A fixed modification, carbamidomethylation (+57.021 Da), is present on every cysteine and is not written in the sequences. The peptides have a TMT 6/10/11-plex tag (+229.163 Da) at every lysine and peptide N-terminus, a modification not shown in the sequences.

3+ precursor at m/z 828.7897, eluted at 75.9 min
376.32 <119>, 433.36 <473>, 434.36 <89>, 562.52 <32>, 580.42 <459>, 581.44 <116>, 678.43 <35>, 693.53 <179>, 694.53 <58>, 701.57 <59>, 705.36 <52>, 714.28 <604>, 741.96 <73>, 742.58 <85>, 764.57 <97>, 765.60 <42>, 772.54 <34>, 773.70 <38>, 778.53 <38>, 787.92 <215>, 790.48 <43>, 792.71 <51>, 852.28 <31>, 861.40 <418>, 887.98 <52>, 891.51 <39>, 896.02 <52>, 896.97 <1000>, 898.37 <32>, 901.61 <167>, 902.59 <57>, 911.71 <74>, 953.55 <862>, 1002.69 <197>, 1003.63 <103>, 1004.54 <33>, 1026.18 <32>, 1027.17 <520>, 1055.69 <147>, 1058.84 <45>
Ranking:
1) ASIAEAETPQQAFFALFGK (0.99)
Modified residues: only the fixed ones
Mass error: +0.3 ppm
Protein's organism: Pelagomonas calceolata
Assignments: 714.28: b12^2, 433.36: y2, 580.42: y3, 861.40: b14^2, 1002.69: b8, 693.53: y4, 901.61: b7, 376.32: y1, 581.44: y3 isotope, 1003.63: b8 isotope, 764.57: y5, 434.36: y2 isotope, 911.71: y6, 741.96: y11^2, 701.57: b5, 694.53: y4 isotope, 902.59: b7 isotope, 792.71: y12^2, 1058.84: y7, 765.60: y5 isotope, 778.53: b13-H2O^2, 678.43: b11^2, 772.54: b6, 562.52: y3-H2O

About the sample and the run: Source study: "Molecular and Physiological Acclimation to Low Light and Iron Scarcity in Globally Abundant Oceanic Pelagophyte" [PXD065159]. Sample from Pelagomonas calceolata. Digest: trypsin. For these measurements the instrument was LTQ Orbitrap Velos and fragmentation was done by CID. MS2 resolution: low (0.5 m/z tolerance).